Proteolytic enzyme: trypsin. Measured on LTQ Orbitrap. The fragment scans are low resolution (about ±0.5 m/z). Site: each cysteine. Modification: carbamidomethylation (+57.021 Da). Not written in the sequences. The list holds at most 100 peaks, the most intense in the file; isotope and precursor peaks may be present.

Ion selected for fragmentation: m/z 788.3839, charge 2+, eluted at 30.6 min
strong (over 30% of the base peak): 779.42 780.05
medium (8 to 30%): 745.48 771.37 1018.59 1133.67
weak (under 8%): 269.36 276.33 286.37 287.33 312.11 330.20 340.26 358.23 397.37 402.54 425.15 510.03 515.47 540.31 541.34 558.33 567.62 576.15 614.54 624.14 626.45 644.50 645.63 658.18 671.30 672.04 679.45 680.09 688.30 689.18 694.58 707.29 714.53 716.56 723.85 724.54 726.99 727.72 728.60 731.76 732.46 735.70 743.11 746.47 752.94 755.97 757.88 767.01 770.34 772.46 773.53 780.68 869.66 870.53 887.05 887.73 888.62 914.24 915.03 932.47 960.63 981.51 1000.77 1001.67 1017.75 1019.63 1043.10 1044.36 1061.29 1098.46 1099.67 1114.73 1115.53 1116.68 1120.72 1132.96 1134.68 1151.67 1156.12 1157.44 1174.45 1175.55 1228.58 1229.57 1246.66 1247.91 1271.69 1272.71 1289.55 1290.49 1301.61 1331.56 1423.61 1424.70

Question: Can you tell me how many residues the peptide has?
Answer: The peptide is 13 residues long.

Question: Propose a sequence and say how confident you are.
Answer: EAELDMNEELDK[Label:13C(6)]K[Label:13C(6)] (very strong)

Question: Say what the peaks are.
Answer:
779.42,prec-H2O 2+
1018.59,y8
1133.67,y9
624.14,y10 2+
287.33,y2
1289.55,b11
679.45,y11-H2O 2+
540.31,b5-H2O
1246.66,y10
1134.68,y9 isotope
723.85,y12 2+
1290.49,b11 isotope
1019.63,y8 isotope
644.50,y5
510.03,y8 2+
541.34,b5-H2O isotope
645.63,y5 isotope

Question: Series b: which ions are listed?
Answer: b11.